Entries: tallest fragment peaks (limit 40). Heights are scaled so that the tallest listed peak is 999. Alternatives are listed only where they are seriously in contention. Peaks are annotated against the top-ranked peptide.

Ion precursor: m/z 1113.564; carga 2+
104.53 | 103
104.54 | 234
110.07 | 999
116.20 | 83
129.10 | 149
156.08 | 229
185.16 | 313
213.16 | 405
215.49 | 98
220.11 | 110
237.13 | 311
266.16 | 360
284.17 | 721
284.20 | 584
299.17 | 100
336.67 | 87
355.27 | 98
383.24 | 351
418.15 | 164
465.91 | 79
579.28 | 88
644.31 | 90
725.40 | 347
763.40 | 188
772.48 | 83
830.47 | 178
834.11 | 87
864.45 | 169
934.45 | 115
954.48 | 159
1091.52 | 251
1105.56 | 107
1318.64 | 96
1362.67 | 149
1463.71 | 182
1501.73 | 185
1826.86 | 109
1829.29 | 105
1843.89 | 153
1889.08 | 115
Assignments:
y2 +HK 284.17
y3 +V 383.24
y7 725.40
y9 +ND 954.48
y10 +H 1091.52
y13 +GTI 1362.67
y14 +T 1463.71
b2 +VI 213.16
b3 +A 284.20
b7 763.40
b8 +T 864.45
b14 1501.73
b18 1843.89
y1-H2O 129.10
y2-H2O 266.16
b18-NH3 1826.86
a2 185.16
VH internal 237.13
AVQ internal 299.17
Imm-H 110.07
Sequences that fit: {"VIAVQDHTGTIHNDGGLDVHK": "probable, 90%"}
Calculated mass: 2225.1189 Da
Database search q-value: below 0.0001
Protein: Glutamate dehydrogenase (gdhA, A0ABR4RHF3)
Residues: 250-270
Taxon: Bordetella bronchiseptica
Order not shown by the fragments: V1-I2, V4-H7, G9-I11, N13-D14, G15-D18, H20-K21

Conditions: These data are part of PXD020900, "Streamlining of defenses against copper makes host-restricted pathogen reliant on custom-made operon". The sample under study is from Bordetella bronchiseptica. Experimental condition: material: cells; medium: Stainer-Scholte medium. Digestion enzyme: trypsin. Data were collected on Q Exactive.